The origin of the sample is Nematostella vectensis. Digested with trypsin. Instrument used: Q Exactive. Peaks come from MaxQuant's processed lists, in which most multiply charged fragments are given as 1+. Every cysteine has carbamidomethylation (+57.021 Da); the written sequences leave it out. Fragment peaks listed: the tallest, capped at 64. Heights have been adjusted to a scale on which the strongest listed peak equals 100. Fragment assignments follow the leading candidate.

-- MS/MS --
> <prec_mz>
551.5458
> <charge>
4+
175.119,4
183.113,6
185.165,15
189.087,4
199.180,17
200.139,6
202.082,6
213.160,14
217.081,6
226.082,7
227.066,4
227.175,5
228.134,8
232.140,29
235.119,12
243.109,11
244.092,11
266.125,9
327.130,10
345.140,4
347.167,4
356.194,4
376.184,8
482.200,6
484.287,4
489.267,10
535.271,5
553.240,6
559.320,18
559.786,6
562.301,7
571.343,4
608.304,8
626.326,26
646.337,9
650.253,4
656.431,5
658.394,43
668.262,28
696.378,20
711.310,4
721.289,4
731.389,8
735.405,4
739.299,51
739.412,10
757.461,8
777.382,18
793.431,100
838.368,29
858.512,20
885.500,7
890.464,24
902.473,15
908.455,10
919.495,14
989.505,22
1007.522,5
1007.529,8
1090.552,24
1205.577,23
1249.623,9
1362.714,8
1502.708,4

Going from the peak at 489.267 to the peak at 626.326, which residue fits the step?
The gap amounts to 137.059; the matching residue is histidine (H) at residue mass 137.059.

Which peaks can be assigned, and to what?
y5 626.326, y9 1090.552, y10 1205.577, y8 989.505, a2 199.180, y7 902.473, y6 739.412, y4 489.267, y3 376.184, b8 885.500, b2 227.175, b5 571.343, y13-NH3 1502.708

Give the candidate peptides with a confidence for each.
1. IIKSEISNLDTSYLHLNDK	99%